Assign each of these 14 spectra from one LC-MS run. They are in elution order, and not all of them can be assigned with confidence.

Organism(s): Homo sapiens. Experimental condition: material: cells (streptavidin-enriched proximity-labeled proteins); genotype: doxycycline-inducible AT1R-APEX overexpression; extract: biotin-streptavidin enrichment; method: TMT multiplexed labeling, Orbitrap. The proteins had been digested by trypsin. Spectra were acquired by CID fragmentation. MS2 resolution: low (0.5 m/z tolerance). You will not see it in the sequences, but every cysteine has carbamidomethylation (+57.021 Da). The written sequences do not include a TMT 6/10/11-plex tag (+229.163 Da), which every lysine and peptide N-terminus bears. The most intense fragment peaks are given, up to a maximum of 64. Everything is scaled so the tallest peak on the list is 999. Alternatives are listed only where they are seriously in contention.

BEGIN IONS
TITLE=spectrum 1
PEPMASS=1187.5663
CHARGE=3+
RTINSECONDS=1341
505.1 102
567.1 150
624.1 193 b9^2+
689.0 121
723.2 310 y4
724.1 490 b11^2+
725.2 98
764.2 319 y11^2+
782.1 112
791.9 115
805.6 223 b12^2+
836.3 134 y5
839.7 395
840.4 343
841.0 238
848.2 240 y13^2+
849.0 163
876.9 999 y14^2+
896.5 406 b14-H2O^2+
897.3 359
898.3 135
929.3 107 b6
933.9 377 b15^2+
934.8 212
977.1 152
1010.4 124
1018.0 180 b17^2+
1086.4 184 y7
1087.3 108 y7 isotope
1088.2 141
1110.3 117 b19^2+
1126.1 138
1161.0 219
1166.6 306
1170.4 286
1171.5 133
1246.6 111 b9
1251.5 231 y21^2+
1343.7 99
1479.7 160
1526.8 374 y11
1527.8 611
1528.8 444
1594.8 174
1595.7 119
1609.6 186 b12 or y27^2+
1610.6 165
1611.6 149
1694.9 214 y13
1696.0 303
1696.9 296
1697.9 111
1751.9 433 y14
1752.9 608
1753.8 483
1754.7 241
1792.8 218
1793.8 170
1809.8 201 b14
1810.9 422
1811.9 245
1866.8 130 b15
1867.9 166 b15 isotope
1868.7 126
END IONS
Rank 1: NSM[+15.9949]HVDMADEAYSIGPAPSQQSYLSMEK (75%); or NSMHVDM[+15.9949]ADEAYSIGPAPSQQSYLSMEK (25%)
Too few site-determining ions to place the modification firmly.
Protein: Methylcrotonoyl-CoA carboxylase subunit alpha, mitochondrial (MCCC1, Q96RQ3)

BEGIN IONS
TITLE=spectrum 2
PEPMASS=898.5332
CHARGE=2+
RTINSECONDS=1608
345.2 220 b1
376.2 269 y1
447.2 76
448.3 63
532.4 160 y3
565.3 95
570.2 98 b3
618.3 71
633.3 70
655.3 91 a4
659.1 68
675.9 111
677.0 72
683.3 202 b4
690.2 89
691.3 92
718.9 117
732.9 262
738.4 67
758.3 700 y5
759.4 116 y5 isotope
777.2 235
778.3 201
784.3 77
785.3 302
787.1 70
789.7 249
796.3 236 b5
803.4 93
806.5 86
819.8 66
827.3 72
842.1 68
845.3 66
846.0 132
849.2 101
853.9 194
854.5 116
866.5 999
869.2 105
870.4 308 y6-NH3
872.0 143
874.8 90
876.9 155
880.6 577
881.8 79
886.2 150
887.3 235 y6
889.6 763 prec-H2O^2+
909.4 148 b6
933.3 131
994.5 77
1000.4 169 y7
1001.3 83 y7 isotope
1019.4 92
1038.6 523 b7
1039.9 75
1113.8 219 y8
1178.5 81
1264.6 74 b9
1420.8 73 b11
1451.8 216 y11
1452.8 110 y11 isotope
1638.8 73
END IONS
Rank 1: DPQILLEPEGVK (99%)
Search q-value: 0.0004 | Protein: Fibroblast growth factor receptor substrate 2 (FRS2, Q8WU20) | Order not fixed by the main ion series: P2-Q3, P8-E9, G10-V11

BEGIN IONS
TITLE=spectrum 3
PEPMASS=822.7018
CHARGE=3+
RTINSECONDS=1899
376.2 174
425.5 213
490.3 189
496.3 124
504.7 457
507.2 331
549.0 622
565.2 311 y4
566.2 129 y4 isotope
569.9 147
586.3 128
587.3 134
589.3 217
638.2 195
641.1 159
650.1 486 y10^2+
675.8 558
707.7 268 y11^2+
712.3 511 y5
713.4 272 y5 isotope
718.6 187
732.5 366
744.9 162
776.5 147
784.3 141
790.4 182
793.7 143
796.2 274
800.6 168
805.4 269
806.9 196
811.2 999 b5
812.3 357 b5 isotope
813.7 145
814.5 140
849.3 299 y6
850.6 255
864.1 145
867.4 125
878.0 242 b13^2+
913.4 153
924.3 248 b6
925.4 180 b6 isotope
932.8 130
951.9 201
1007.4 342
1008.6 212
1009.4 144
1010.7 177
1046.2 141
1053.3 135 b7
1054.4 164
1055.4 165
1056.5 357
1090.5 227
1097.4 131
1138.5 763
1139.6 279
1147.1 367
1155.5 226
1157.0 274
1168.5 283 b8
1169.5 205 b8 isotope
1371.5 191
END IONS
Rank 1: FGDFDIEDSDSCHFNYLR (99%)
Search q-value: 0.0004 | Protein: Discoidin, CUB and LCCL domain-containing protein 2 (DCBLD2, Q96PD2) | Order not fixed by the main ion series: F1-D5, S9-C12, N15-R18

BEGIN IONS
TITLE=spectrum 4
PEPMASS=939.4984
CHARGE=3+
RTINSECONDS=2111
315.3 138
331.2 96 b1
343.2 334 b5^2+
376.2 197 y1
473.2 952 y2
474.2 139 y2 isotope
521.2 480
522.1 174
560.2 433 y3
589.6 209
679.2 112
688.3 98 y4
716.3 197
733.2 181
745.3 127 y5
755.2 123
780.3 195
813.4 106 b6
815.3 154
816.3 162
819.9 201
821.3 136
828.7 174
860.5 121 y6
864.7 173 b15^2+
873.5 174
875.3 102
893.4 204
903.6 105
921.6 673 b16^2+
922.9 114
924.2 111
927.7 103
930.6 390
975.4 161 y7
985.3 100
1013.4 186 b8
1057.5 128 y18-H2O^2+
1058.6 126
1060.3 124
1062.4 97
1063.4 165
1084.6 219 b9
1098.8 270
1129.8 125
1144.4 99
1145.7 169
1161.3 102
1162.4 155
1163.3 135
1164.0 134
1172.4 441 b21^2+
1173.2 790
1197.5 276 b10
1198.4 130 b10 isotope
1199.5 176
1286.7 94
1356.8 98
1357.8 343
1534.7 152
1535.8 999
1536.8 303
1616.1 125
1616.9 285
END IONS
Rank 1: TPGLSQSLALSSDEILDDGQSPK (90%)
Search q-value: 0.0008 | Order not fixed by the main ion series: P2-S5, S7-L8, S11-I15

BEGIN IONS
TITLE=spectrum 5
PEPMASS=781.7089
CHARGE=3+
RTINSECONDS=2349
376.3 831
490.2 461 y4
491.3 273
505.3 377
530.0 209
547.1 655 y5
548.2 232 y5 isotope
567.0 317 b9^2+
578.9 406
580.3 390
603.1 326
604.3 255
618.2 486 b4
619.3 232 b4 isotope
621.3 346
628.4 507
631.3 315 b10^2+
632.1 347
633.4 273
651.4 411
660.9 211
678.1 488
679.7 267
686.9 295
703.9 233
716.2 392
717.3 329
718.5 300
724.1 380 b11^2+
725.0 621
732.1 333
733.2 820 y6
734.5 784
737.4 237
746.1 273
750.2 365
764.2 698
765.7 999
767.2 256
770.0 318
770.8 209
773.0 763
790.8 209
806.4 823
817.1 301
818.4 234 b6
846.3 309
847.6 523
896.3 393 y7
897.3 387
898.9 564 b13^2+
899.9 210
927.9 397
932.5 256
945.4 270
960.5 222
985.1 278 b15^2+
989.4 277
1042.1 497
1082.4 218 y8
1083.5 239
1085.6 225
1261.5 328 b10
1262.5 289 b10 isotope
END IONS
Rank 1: DSSVSLQDAEWYWGDISR (90%)
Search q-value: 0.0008 | Protein: Phosphatidylinositol 3-kinase regulatory subunit gamma (PIK3R3, Q92569) | Order not fixed by the main ion series: D1-V4, S5-L6, Q7-A9, I16-R18

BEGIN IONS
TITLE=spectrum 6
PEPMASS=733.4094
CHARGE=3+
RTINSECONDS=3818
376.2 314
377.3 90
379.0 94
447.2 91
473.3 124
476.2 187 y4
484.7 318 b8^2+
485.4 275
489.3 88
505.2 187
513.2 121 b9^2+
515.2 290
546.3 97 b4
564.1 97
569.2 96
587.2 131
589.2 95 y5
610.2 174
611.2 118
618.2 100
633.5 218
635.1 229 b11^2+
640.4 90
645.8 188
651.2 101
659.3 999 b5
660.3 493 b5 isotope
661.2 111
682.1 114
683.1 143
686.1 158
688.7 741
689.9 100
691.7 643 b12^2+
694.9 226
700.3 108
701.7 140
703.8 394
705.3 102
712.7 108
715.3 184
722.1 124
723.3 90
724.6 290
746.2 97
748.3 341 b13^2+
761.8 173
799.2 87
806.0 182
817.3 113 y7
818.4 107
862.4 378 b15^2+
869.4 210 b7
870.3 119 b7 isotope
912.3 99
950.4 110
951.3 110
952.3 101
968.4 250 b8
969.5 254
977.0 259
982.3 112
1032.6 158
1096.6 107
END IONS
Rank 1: SGATIPLVGQDIIDLQTEV (90%)
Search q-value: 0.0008 | Protein: Adhesion G protein-coupled receptor B1 (ADGRB1, O14514) | Order not fixed by the main ion series: S1-T4, P6-L7, Q10-D11, Q16-V19

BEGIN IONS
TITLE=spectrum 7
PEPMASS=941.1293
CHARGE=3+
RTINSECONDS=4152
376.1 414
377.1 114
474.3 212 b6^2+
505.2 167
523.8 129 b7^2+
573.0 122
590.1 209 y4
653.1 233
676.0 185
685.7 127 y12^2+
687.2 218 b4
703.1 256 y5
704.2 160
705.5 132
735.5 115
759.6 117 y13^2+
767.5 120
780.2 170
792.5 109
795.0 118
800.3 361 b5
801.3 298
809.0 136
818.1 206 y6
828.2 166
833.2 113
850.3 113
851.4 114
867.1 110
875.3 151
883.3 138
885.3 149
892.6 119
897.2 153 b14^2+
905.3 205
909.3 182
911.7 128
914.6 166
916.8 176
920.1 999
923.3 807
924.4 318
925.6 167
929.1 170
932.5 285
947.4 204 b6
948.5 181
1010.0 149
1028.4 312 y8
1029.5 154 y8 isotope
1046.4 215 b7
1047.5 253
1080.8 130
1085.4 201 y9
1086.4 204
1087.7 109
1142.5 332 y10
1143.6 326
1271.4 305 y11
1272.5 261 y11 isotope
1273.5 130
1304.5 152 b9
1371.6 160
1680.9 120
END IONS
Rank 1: DVENIM[+15.9949]VEEFVEGGPLDLFMHR (99%)
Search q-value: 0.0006 | Protein: Tyrosine-protein kinase JAK1 (JAK1, P23458) | Order not fixed by the main ion series: D1-N4, P15-L16, F19-R22

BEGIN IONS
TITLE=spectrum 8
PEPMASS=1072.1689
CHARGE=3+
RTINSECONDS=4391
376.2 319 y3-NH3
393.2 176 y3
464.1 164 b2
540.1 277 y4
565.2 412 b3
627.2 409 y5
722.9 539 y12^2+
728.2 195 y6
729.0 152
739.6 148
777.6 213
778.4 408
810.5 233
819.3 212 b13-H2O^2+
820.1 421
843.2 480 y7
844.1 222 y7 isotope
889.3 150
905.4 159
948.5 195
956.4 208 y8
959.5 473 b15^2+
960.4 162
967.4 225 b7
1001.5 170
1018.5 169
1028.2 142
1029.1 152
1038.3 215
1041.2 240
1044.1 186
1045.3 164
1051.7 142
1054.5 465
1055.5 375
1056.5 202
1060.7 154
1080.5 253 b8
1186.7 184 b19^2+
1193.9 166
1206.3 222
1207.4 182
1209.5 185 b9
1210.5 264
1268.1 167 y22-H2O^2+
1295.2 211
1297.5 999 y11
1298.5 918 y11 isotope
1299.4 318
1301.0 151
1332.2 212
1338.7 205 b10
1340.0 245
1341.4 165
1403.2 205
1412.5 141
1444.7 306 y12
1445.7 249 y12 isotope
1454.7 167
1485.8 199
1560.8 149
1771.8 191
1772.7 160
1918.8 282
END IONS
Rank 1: SFTPASFLEEDTTDFPDELDTSFFAR (99%)
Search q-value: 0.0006 | Protein: Inactive rhomboid protein 1 (RHBDF1, Q96CC6) | Order not fixed by the main ion series: S1-F2, P4-F7, D11-D14, P16-E18, F24-R26

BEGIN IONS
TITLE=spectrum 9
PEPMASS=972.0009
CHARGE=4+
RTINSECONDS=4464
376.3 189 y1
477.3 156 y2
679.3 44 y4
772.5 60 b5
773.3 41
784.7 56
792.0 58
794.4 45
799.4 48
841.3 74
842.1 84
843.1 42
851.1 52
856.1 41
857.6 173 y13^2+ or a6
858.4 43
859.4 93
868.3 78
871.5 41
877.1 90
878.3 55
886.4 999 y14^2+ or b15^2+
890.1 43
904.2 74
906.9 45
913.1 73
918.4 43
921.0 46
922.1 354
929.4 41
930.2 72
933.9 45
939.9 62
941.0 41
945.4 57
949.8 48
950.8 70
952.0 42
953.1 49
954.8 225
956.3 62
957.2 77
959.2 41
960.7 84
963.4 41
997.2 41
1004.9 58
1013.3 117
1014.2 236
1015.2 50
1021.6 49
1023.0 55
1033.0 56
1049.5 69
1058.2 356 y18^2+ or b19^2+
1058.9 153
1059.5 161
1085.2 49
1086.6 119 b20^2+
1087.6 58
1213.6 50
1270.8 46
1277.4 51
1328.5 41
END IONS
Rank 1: ENVSILAEDLEGSLASSVAGPNSESMIFETTTK (90%)
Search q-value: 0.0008 | Protein: Nuclear pore complex protein Nup133 (NUP133, Q8WUM0) | Order not fixed by the main ion series: E1-I5, L6-G20, P21-E29

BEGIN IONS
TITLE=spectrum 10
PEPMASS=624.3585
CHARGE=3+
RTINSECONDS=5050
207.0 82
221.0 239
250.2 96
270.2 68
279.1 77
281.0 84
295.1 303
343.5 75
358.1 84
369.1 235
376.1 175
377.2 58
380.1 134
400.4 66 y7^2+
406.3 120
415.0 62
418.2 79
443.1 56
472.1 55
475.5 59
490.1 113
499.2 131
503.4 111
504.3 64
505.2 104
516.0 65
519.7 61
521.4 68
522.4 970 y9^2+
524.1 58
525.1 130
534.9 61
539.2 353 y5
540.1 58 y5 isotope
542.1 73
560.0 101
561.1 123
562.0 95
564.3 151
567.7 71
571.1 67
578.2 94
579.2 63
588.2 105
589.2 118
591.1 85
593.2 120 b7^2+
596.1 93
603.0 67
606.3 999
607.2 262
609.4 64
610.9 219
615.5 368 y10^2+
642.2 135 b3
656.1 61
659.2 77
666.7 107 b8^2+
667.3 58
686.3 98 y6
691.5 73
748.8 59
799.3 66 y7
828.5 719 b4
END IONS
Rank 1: WLLWPM[+15.9949]LFPVAPR (99%)
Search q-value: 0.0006 | Protein: Helicase MOV-10 (MOV10, Q9HCE1) | Order not fixed by the main ion series: W1-L3, P5-M6, P9-R13

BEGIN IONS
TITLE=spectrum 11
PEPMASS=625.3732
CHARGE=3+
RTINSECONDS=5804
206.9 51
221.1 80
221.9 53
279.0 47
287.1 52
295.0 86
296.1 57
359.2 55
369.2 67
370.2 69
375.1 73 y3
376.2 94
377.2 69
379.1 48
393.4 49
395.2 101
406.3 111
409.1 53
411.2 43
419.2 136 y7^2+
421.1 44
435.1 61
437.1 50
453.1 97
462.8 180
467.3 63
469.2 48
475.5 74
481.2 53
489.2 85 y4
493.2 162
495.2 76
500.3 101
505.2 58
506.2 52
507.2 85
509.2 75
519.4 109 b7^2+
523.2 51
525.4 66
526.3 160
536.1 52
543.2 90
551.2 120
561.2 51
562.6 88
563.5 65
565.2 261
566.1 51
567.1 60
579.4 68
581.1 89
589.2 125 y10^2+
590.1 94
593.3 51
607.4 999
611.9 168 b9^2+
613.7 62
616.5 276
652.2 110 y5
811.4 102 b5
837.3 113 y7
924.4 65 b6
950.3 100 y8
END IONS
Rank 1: NIIQLIINAYNSIR (90%)
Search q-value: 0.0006 | Protein: Integrin beta-5 (ITGB5, P18084) | Order not fixed by the main ion series: N1-Q4, N8-A9, S12-R14

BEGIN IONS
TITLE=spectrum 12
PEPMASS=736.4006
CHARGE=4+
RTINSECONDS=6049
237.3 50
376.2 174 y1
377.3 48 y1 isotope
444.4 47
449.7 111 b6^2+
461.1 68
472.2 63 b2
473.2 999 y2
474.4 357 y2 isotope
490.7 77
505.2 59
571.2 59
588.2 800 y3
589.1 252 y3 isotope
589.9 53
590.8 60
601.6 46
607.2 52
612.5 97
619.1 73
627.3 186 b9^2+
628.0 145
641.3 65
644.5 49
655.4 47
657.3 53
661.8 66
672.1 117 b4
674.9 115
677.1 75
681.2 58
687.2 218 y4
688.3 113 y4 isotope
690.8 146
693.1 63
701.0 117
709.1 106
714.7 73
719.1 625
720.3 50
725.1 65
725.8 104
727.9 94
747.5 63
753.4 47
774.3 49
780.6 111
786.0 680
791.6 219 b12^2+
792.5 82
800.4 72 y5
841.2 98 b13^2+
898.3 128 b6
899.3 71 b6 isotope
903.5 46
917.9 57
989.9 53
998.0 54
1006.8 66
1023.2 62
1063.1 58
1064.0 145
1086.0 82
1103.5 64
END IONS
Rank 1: ELEALIQNLDNVVEDSMLVDPK (90%)
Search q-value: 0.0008 | Protein: Vigilin (HDLBP, Q00341) | Order not fixed by the main ion series: E1-L2, E3-A4, Q7-L9, D10-V12, E14-M17

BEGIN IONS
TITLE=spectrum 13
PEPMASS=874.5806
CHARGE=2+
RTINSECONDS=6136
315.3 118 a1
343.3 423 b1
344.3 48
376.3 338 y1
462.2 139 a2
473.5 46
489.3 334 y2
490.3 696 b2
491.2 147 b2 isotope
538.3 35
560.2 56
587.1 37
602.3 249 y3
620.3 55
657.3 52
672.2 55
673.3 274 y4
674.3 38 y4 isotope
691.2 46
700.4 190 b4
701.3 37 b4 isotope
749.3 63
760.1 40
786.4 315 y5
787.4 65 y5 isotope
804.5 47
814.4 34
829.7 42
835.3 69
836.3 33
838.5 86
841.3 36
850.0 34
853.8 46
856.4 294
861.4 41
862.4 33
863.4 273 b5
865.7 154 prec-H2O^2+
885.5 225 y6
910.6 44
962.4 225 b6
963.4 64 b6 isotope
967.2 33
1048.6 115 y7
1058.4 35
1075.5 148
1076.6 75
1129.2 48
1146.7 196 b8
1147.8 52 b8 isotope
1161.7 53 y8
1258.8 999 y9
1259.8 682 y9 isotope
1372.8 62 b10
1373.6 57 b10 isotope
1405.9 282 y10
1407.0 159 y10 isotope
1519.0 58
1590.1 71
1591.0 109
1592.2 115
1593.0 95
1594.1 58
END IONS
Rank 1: LFPLYVLALLK (99%)
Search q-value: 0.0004 | Protein: Protein transport protein Sec24B (SEC24B, O95487) | Order not fixed by the main ion series: none

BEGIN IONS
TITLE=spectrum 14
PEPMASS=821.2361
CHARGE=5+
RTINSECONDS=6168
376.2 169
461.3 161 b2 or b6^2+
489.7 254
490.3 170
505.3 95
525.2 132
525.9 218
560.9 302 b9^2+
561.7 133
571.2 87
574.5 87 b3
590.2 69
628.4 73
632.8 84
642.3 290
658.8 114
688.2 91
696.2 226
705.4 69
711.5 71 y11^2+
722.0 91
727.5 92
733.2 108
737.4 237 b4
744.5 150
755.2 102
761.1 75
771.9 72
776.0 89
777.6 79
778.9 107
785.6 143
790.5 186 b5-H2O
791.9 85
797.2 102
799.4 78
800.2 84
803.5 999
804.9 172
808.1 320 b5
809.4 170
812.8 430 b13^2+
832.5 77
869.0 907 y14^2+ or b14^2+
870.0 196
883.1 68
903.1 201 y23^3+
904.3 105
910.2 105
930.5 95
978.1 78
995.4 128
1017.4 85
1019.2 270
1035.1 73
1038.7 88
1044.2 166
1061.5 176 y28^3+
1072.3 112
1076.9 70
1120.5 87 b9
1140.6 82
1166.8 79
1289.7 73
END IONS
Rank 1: CALYALGAAYLNLISQLTTVPAFCQHIHEVIETR (90%)
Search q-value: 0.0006 | Protein: Protein EFR3 homolog B (EFR3B, Q9Y2G0) | Order not fixed by the main ion series: C1-L3, G7-A9, Y10-L11, N12-L13, I14-F23, C24-R34